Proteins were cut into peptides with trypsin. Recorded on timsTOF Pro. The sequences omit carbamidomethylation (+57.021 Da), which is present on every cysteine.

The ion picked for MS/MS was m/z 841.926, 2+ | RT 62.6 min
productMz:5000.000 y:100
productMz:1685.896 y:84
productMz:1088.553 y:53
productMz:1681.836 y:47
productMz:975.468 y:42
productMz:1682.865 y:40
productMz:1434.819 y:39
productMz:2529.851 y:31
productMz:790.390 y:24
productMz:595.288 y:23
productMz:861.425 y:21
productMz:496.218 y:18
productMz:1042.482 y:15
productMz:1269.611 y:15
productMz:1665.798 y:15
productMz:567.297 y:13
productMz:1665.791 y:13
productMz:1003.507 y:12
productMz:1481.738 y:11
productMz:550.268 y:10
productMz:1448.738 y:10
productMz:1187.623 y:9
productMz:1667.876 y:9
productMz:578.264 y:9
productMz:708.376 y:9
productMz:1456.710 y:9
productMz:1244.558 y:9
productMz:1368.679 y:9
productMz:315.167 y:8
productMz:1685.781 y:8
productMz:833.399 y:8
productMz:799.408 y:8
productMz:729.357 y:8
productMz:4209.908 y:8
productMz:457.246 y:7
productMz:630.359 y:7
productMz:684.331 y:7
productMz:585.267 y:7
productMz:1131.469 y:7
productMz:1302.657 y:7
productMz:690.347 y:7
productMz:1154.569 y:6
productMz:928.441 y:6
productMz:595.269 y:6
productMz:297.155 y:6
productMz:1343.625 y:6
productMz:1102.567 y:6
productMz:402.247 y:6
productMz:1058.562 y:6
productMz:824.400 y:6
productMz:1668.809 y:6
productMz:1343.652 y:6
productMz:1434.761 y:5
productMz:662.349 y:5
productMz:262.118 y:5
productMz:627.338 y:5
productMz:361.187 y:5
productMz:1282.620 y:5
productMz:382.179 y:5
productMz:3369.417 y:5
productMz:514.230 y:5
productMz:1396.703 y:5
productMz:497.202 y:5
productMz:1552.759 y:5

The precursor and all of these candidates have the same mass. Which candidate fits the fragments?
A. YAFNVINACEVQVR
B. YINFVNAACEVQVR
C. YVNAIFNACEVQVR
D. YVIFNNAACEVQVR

A
In terms of matched b and y ions, the counts are 12 for A, 4 for B, 6 for C and 4 for D.

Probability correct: 99%
Fragment annotation:
internal FNV: 361.187
b3: 382.179
y3: 402.247
b4: 496.218
a5: 567.297
b5-17: 578.264
b5: 595.288
y5: 630.359
b6: 708.376
y6: 790.390
parent-17^2: 833.399
y7: 861.425
y8: 975.468
y9: 1088.553
y10: 1187.623
y12: 1448.738
Probably co-isolated: LLLVIDDQHTDWSK/2 at m/z 841.94, with y9 1131.469, y10 1244.558, y11 1343.625, y12 1456.710